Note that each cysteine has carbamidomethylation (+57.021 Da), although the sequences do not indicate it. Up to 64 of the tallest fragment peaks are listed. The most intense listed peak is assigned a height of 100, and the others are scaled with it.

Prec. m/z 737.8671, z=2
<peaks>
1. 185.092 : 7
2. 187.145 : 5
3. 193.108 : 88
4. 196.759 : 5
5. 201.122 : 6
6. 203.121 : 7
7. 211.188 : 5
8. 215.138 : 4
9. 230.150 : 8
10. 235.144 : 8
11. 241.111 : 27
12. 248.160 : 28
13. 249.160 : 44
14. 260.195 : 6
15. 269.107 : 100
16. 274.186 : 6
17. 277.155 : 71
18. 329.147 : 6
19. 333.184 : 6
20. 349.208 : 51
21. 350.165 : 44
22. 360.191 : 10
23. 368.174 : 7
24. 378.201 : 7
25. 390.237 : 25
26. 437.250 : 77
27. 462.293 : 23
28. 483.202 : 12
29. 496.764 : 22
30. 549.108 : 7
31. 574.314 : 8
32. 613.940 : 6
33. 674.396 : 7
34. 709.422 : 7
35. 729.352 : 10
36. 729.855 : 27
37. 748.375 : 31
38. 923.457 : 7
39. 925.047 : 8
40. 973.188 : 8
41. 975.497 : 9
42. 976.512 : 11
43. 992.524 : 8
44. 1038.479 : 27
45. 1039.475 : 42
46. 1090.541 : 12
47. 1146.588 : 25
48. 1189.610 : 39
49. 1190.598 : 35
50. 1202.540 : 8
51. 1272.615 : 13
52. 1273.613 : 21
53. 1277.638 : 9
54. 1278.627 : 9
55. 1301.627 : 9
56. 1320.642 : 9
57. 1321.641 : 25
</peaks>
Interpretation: HMVDNIGRDYVR
Match probability: 0.99
Other contenders: n/a
Intensity explained: 35%
Protein match: Nucleolar GTP-binding protein 1 (LMXM_32_1870, E9B423)
Residues: 105-116
Protein's organism: Leishmania mexicana
Neutral mass: 1473.720 Da
Order taken from the database: H1-M2, N5-R8, V11-R12
Peak annotations:
<peaks>
1. 185.092 : 7 unassigned
2. 187.145 : 5 unassigned
3. 193.108 : 88 unassigned
4. 196.759 : 5 unassigned
5. 201.122 : 6 unassigned
6. 203.121 : 7 unassigned
7. 211.188 : 5 unassigned
8. 215.138 : 4 unassigned
9. 230.150 : 8 unassigned
10. 235.144 : 8 unassigned
11. 241.111 : 27 a2
12. 248.160 : 28 unassigned
13. 249.160 : 44 unassigned
14. 260.195 : 6 unassigned
15. 269.107 : 100 b2
16. 274.186 : 6 y2
17. 277.155 : 71 unassigned
18. 329.147 : 6 VDN internal
19. 333.184 : 6 unassigned
20. 349.208 : 51 unassigned
21. 350.165 : 44 b3-18
22. 360.191 : 10 unassigned
23. 368.174 : 7 b3
24. 378.201 : 7 unassigned
25. 390.237 : 25 unassigned
26. 437.250 : 77 y3
27. 462.293 : 23 unassigned
28. 483.202 : 12 b4
29. 496.764 : 22 y8^2
30. 549.108 : 7 unassigned
31. 574.314 : 8 unassigned
32. 613.940 : 6 unassigned
33. 674.396 : 7 unassigned
34. 709.422 : 7 unassigned
35. 729.352 : 10 prec-17^2
36. 729.855 : 27 unassigned
37. 748.375 : 31 y6-17
38. 923.457 : 7 b8
39. 925.047 : 8 unassigned
40. 973.188 : 8 unassigned
41. 975.497 : 9 y8-17
42. 976.512 : 11 unassigned
43. 992.524 : 8 y8
44. 1038.479 : 27 b9
45. 1039.475 : 42 unassigned
46. 1090.541 : 12 unassigned
47. 1146.588 : 25 unassigned
48. 1189.610 : 39 unassigned
49. 1190.598 : 35 unassigned
50. 1202.540 : 8 unassigned
51. 1272.615 : 13 unassigned
52. 1273.613 : 21 unassigned
53. 1277.638 : 9 unassigned
54. 1278.627 : 9 unassigned
55. 1301.627 : 9 unassigned
56. 1320.642 : 9 y11-17
57. 1321.641 : 25 unassigned
</peaks>

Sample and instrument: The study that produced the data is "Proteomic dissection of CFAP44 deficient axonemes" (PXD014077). Derived from Leishmania mexicana MHOM/GT/2001/U1103. Experimental condition: strain: MHOM/GT/2001/U1103 Cas9 T7; material: flagellar skeletons (axonemes) of promastigotes; genotype: parental (Cas9 T7); extract: detergent- and salt-insoluble flagellar skeleton fraction. Digest: trypsin. Measured on Q Exactive (HCD).